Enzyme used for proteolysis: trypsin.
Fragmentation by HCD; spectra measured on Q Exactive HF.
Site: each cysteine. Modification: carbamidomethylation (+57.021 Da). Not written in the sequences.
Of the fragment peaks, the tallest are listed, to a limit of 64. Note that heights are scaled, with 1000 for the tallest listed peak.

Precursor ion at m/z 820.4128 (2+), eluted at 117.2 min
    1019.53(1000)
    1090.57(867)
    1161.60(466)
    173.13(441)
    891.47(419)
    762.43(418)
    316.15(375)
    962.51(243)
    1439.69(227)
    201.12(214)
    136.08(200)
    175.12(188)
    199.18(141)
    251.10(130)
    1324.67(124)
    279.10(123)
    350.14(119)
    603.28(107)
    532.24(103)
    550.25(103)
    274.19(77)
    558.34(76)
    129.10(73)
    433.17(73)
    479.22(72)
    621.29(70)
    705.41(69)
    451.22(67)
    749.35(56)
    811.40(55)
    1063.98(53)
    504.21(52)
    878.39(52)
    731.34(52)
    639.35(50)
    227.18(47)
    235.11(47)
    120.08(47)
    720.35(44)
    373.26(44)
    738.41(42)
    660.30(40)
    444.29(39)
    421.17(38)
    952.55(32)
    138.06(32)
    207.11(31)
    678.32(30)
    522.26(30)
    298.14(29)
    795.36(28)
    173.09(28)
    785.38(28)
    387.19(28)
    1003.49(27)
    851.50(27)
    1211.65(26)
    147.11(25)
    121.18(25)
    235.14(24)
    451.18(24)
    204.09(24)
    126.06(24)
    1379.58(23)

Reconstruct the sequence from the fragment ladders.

A precursor at m/z 820.4128 with charge 2+ means a neutral mass of 1638.811 Da.

Starting from water plus a proton (19.018), the y series reads from the C-terminus:
y1 175.12: +156.10 = R
y2 274.19: +99.07 = V
y3 373.26: +99.07 = V
y4 444.29: +71.03 = A
y5 558.34: +114.05 = N
y6 705.41: +147.07 = F
y7 762.43: +57.02 = G
y8 891.47: +129.04 = E
y9 962.51: +71.04 = A
y10 1019.53: +57.02 = G
y11 1090.57: +71.04 = A
y12 1161.60: +71.03 = A
y13 1324.67: +163.07 = Y
y14 1439.69: +115.02 = D
From: last y ion; to: whole peptide (MH+); difference: 200.13 = tentatively L/I + S, or T + V, order unknown

b ladder as read from the N-terminus, with a proton (1.007) as the base:
b2 201.12: +200.11 = tentatively L/I + S, or T + V, order unknown
b3 316.15: +115.03 = D
b4 479.22: +163.07 = Y
b5 550.25: +71.03 = A
b6 621.29: +71.04 = A
b7 678.32: +57.03 = G
b8 749.35: +71.03 = A
b9 878.39: +129.04 = E

Combined: (200.11 Da)DYAAGAEGFNAVVR. These steps give only the mass of each gap.

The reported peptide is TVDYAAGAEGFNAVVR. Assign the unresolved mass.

TV weighs 200.116, for the gap of 200.11.
Whole peptide: calculated 1638.800 Da, measured 1638.811.

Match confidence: 99%
Ion assignments: 120.08 = Imm-F | 136.08 = Imm-Y | 173.13 = a2 | 175.12 = y1 | 201.12 = b2 | 207.11 = internal YA-CO | 235.11 = internal YA | 251.10 = internal DY-CO | 274.19 = y2 | 279.10 = internal DY | 298.14 = b3-H2O | 316.15 = b3 | 350.14 = internal DYA | 373.26 = y3 | 421.17 = internal DYAA | 444.29 = y4 | 451.22 = a4 | 479.22 = b4 | 522.26 = a5 | 532.24 = b5-H2O | 550.25 = b5 | 558.34 = y5 | 603.28 = b6-H2O | 621.29 = b6 | 660.30 = b7-H2O | 678.32 = b7 | 705.41 = y6 | 720.35 = y14(2+) | 731.34 = b8-H2O | 749.35 = b8 | 762.43 = y7 | 811.40 = precursor-H2O(2+) | 878.39 = b9 | 891.47 = y8 | 962.51 = y9 | 1019.53 = y10 | 1090.57 = y11 | 1161.60 = y12 | 1324.67 = y13 | 1439.69 = y14